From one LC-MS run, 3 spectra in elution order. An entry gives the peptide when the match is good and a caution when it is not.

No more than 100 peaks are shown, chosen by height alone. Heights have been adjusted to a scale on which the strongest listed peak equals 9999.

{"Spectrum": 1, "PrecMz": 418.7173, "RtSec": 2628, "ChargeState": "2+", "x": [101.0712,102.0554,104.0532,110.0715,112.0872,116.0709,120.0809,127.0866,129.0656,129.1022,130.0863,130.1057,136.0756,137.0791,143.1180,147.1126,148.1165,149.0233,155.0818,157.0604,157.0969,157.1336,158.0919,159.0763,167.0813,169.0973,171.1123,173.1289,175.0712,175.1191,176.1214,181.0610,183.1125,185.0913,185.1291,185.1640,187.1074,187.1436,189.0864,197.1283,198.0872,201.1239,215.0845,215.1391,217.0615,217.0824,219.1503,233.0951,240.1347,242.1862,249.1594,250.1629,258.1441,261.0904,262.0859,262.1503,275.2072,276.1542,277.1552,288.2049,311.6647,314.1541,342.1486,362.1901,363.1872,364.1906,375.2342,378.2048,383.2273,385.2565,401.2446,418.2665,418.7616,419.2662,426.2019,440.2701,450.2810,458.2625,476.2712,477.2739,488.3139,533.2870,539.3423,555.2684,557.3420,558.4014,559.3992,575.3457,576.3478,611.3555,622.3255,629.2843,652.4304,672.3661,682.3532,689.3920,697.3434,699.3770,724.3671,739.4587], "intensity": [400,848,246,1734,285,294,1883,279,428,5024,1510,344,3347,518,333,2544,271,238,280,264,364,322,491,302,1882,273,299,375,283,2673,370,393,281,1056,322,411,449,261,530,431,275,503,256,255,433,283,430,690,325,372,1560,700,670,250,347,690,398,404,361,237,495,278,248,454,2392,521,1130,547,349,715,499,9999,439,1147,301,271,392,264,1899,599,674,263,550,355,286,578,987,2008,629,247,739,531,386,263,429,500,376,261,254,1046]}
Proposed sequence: M[Oxidation]NSLLSR
P(correct): 85%
Also possible: M[Oxidation]NTVLSR (confidence 5%)
More than one peptide fits the precursor and some of the fragments.
Mods: oxidation on M1 | Monoisotopic mass: 835.4222 Da | Intensity explained: 14% | Residues the ladder does not order: none
Peak annotations (top candidate): {"175.1191": "y1+", "575.3457": "y5+", "375.2342": "y3+", "262.1503": "y2+", "488.3139": "y4+", "576.3478": "y5+ M+1", "689.3920": "y6+", "158.0919": "y1-NH3+", "176.1214": "y1+ M+1", "262.0859": "b2+", "557.3420": "y5-H2O+", "112.0872": "R-NH3 immonium", "198.0872": "b2-CH4SO+", "672.3661": "y6-NH3+", "104.0532": "M immonium"}

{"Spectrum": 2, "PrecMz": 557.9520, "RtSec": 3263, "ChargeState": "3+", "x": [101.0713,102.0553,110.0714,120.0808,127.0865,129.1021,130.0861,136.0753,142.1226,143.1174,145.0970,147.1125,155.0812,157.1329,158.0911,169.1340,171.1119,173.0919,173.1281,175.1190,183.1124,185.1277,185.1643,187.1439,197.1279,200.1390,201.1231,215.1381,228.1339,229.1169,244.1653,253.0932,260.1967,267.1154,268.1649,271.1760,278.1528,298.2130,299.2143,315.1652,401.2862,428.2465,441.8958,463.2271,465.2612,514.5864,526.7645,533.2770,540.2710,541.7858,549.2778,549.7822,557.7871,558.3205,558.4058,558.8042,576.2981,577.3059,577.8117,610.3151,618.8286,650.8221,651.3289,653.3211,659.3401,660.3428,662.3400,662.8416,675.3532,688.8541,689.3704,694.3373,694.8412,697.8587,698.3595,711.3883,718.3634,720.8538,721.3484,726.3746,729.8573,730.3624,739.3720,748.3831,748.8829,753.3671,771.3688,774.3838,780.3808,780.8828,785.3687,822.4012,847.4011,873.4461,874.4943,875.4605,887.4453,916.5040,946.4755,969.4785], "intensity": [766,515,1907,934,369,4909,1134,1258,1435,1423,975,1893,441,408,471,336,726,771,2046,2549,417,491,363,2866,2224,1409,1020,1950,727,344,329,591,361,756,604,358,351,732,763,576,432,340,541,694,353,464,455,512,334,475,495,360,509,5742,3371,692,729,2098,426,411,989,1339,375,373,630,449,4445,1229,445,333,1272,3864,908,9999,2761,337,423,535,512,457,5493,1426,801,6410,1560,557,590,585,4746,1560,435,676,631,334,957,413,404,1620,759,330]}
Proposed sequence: none found

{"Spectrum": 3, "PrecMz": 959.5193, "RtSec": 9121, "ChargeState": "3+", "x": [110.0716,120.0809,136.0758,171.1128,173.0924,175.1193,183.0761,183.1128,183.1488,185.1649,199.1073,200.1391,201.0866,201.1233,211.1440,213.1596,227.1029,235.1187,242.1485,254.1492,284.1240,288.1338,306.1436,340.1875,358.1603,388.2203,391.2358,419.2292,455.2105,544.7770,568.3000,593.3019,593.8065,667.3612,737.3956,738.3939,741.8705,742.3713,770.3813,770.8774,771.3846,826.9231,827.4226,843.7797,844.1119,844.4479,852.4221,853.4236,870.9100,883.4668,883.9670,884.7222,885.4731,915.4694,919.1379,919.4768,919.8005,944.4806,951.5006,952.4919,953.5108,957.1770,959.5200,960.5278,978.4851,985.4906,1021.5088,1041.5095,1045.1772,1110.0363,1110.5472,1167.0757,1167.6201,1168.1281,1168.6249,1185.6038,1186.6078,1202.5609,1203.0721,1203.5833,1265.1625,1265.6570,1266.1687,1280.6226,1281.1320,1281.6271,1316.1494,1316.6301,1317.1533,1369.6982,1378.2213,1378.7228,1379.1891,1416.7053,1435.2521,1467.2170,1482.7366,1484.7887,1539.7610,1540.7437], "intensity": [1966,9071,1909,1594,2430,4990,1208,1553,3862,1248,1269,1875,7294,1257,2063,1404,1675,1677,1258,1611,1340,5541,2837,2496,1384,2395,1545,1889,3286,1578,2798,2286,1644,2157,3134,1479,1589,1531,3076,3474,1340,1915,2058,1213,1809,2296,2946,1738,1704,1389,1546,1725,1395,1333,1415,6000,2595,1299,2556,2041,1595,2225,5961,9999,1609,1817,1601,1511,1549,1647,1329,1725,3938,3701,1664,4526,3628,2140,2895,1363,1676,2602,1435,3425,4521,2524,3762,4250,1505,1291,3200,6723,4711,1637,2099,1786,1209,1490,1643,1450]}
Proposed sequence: no reliable match

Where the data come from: Sample origin: Mus musculus. Sample details: genotype: wild type; material: lung; extract: integral membrane fraction (carbonate-extracted); time: adult. The proteins underwent trypsin digestion.